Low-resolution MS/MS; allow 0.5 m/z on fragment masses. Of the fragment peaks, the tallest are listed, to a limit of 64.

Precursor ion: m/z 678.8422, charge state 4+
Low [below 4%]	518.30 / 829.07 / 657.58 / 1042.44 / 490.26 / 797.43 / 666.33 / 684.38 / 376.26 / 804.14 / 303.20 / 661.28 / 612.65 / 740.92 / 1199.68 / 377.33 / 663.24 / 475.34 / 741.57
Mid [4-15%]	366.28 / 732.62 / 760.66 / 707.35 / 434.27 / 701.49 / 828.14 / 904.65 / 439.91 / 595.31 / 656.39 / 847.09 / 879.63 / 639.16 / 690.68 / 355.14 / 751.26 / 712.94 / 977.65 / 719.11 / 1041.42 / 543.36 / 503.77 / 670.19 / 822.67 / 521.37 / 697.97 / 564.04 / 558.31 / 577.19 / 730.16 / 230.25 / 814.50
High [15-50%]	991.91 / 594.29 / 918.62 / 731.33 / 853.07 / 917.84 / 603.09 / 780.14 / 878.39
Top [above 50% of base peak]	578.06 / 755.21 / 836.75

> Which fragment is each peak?
b6++ 578.06 | b9++ 755.21 | b10++ 836.75 | b12++ 991.91 | y5 594.29 | y6 731.33 | b11++ 917.84 | y9++ 603.09 | y12++ 780.14 | y7 878.39 | y6++ 366.28 | b14+++ 760.66 | b13+++ 707.35 | y4 434.27 | y7++ 439.91 | y5 isotope 595.31 | a4 656.39 | b17+++ 847.09 | y8 1041.42 | y8++ 521.37 | y8 isotope 1042.44 | b5 797.43 | b4-H2O 666.33 | b4 684.38 | y3 303.20

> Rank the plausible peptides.
[TMT6plex]-FYSGIK[TMT6plex]PQEYYFHC[Carbamidomethyl]MAGR
How sure: confident